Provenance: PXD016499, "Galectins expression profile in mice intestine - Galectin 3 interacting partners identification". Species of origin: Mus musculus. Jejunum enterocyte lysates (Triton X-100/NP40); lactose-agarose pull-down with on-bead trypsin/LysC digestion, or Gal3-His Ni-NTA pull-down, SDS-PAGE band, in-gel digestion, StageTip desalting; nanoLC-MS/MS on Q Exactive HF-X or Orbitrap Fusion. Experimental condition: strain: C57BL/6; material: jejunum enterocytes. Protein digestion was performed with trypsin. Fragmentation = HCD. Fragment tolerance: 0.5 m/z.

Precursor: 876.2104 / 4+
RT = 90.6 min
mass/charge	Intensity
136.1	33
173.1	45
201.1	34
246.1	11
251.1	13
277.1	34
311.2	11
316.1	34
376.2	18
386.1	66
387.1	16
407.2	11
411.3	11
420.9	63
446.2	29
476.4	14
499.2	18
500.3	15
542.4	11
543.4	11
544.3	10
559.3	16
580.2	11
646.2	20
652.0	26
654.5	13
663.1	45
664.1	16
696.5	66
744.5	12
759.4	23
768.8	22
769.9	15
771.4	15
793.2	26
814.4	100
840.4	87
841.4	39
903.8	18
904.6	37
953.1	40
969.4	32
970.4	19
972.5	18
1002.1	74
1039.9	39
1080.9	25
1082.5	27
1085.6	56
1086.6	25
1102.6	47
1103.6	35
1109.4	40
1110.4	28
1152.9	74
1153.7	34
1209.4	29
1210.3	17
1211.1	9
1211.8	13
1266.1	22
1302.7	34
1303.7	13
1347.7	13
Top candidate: TFHIFYYLLSGAGEHLKTDLLLEPYNKYR
Estimated confidence: near certain, 99%
Mods: none | Chemical formula: C167H245N39O44 | Calculated monoisotopic mass: 3500.8133 Da | Mass error: -0.2 ppm | Explained intensity: 48% | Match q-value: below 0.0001 | Protein: Myosin-9 (Myh9, Q8VDD5) | Position in protein: 273-301 | Observed mass: 3500.812 Da
Fragment matches: 580.2 (y4); 840.4 (y6); 420.9 (y6++); 969.4 (y7); 1082.5 (y8); 1080.9 (y18++); 1109.4 (y19++); 1152.9 (y20++); 768.8 (y20+++); 1209.4 (y21++); 1266.1 (y22++); 1347.7 (y23++); 953.1 (y24+++); 1002.1 (y25+++); 386.1 (b3); 499.2 (b4); 646.2 (b5); 972.5 (b7); 543.4 (b8++); 1211.1 (b21++); 1039.9 (b18++ or y26+++); 1085.6 (b8 or y27+++); 136.1 (Imm-Y); 387.1 (b3 iso1); 841.4 (y6 iso1); 970.4 (y7 iso1)